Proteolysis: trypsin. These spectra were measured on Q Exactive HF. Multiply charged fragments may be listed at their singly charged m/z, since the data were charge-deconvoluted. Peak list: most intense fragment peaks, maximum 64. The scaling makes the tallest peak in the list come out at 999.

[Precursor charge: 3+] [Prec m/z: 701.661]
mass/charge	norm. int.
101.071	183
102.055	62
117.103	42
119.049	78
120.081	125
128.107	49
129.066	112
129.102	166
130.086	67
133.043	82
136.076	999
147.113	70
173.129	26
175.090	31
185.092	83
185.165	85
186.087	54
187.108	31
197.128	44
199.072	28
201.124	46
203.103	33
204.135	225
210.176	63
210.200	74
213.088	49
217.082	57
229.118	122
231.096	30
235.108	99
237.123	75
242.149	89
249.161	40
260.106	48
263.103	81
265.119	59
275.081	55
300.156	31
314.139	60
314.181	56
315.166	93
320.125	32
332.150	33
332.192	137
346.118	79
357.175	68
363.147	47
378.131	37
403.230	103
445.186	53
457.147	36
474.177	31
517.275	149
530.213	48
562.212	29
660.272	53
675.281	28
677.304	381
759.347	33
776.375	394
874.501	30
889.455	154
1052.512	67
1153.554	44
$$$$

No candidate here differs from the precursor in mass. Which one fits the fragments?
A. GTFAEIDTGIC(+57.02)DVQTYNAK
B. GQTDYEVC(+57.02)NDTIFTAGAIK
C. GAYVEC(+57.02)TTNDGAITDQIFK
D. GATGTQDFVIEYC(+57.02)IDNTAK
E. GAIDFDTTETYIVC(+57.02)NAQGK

Option E, GAIDFDTTETYIVC(+57.02)NAQGK. b and y ions that find a matching peak: 2 for A, 2 for B, 3 for C, 2 for D and 13 for E.

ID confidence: near certain
Assignments: a2 = 101.071 | Imm-E = 102.055 | Imm-F = 120.081 | b2 = 129.066 | y1-H2O = 129.102 | y1-NH3 = 130.086 | Imm-C(cam) = 133.043 | Imm-Y = 136.076 | y1 = 147.113 | internal TT-H2O = 185.092 | internal NA = 186.087 | y2-NH3 = 187.108 | internal DT-H2O = 199.072 | internal ID-CO = 201.124 | internal TT = 203.103 | y2 = 204.135 | internal TE-H2O = 213.088 | internal DT = 217.082 | internal ID = 229.118 | internal TE = 231.096 | internal DF-CO = 235.108 | internal TY-CO = 237.123 | b3 = 242.149 | internal VC(+57.02) = 260.106 | internal DF = 263.103 | internal TY = 265.119 | internal C(+57.02)N = 275.081 | internal AID = 300.156 | y3-H2O = 314.181 | y3-NH3 = 315.166 | y3 = 332.192 | internal C(+57.02)NA = 346.118 | b4 = 357.175 | internal DFD = 378.131 | y4 = 403.230 | internal VC(+57.02)NA = 445.186 | internal C(+57.02)NAQ = 474.177 | y5 = 517.275 | y6-NH3 = 660.272 | y6 = 677.304 | y7-NH3 = 759.347 | y7 = 776.375 | y8 = 889.455 | y9 = 1052.512 | y10 = 1153.554